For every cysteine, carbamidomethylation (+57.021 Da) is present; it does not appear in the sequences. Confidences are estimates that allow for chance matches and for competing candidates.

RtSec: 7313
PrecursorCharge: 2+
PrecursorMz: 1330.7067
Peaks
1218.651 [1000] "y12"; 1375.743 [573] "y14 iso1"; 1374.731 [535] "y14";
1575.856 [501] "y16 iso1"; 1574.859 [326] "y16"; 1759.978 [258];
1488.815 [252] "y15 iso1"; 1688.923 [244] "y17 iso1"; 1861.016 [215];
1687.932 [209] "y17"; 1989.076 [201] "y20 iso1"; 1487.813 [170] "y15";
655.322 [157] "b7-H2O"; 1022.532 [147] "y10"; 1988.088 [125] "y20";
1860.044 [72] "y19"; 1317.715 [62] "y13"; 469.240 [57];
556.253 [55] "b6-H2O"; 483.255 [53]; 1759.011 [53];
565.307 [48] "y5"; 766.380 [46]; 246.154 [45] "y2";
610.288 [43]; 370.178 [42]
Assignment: GTGAWTVQTALSLGVPVSGIAEATFAR
Confidence: fairly confident, 90%
Calculated monoisotopic mass: 2659.3970 Da
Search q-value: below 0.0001
Precursor neutral mass: 2659.399 Da

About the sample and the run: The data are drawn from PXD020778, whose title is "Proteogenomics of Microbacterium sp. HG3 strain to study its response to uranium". The sample was sourced from Microbacterium sp. Experimental condition: strain: HG3. Protein digestion was performed with trypsin. Instrument for these spectra: Q Exactive HF.